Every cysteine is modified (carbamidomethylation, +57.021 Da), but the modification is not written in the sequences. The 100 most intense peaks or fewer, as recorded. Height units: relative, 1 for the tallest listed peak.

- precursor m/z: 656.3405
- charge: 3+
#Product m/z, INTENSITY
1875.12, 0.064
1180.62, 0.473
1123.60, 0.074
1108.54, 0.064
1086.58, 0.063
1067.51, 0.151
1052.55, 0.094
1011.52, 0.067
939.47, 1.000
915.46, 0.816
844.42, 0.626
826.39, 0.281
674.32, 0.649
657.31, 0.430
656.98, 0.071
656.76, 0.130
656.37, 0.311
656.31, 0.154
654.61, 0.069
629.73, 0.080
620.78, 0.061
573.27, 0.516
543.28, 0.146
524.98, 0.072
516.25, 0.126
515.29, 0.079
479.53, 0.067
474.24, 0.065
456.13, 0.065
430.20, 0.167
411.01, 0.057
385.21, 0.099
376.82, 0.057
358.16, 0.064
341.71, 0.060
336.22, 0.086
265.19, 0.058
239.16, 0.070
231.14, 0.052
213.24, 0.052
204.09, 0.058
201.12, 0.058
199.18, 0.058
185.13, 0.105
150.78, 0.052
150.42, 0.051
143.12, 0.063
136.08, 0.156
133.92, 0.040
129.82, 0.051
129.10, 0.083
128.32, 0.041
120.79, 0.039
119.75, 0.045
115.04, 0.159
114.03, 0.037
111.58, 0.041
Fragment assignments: {"185.13": "y1 +R[+10.0083]", "385.21": "y3 +AE", "516.25": "y4 +M", "573.27": "y5 +G", "674.32": "y6 +T", "844.42": "y8 +GI", "915.46": "y9 +A", "826.39": "b8", "939.47": "b9 +I", "1052.55": "b10 +I", "1123.60": "b11 +A", "1180.62": "b12 +G", "1011.52": "y10-17", "129.10": "a2", "201.12": "internal IS"}
Sequence: GVMISHSNIIAGITGMAER[+10.0083] (99%)
Formula: C76[13C]6H141N21[15N]4O26S2
Calculated mass: 1966.0004 Da
Error: -0.4 ppm
Intensity explained: 57%
Bond coverage: 10 of 18
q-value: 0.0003
Organism: Homo sapiens
Stretches of unproven order: G1-N8, A17-E18

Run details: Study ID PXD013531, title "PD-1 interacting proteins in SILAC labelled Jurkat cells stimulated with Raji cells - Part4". Organism(s): Homo sapiens. Sample details: strain: Jurkat T cells with heavy-labelled Raji B cells; material: PD-1-OST affinity-purified complexes from cell lysate; extract: Strep-Tactin affinity purification. The protein sample was treated with trypsin for digestion. Measurements were performed with Orbitrap Fusion Lumos as the instrument. Peaks come from MaxQuant's processed lists, in which most multiply charged fragments are given as 1+.